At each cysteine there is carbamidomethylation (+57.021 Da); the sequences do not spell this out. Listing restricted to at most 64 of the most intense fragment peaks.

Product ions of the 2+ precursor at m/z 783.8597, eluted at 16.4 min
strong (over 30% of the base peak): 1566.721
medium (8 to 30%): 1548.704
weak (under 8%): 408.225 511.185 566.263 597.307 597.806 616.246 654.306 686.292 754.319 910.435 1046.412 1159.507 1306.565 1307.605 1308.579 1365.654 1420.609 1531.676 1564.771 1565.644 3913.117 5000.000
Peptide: SNGDHKDEYLFNK
Estimated probability: 90%
Mods: none | Elemental formula: C68H99N19O24 | Calculated mass: 1565.7110 Da | Error: -3.9 ppm | Explained intensity: 74% | Observed mass: 1565.705 Da | Residues the ladder does not order: S1-N2, G3-D4, K6-D7, E8-Y9
Peak annotations: 408.225 [y(3)], 511.185 [b(5)], 597.307 [y(9)++], 754.319 [b(7)], 910.435 [y(7)-H2O], 1046.412 [b(9)], 1159.507 [b(10)], 1306.565 [b(11)], 1365.654 [y(11)], 1420.609 [b(12)], 1566.721 [parent]

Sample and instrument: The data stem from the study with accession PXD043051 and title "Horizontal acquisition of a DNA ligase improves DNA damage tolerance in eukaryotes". The sample analysed here came from Adineta vaga. Conditions of this sample: material: whole animal soluble protein extract. Protein cleavage by trypsin. Acquired on timsTOF Pro.